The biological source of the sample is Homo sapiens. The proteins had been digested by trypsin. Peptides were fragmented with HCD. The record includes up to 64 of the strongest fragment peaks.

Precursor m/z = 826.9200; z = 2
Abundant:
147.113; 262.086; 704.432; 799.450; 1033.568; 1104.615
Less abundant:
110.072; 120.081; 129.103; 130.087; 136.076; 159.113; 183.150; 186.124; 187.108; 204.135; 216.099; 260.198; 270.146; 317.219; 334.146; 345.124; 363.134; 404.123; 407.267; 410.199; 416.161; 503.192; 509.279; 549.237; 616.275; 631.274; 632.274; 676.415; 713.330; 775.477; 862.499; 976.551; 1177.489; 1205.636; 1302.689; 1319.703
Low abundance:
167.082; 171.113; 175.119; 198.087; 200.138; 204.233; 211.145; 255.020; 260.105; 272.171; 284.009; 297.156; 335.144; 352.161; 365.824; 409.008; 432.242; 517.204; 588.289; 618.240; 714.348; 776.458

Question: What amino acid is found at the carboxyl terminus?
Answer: Residue: lysine (K).

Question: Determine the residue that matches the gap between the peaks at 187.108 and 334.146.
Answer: The match is methionine (M) with oxidation: gap 147.038, residue mass 147.035.

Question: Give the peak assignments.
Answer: immonium F 120.081 | y1-H2O 129.103 | y1-NH3 130.087 | y1 147.113 | a2 159.113 | b2 187.108 | int(NT-H2O) 198.087 | int(NT) 216.099 | y2 260.198 | int(M(ox)N) 262.086 | b3-CH4SO 270.146 | b3 334.146 | int(M(ox)NT-H2O) 345.124 | int(M(ox)NT) 363.134 | y3 407.267 | b5 549.237 | y6 704.432 | y7 775.477 | y8 862.499 | y9 976.551 | y10 1033.568 | y11 1104.615 | y13-NH3 1302.689 | y13 1319.703

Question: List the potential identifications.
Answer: SVM(ox)NTAGNSAPSLFLK
Estimated confidence: high
Also possible: n/a

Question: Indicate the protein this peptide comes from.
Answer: CCR4-NOT transcription complex subunit 10 (CNOT10, Q9H9A5), residues 241 to 256.

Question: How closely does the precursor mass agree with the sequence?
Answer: Taking 826.9193 as the calculated m/z, the error equals +0.9 ppm.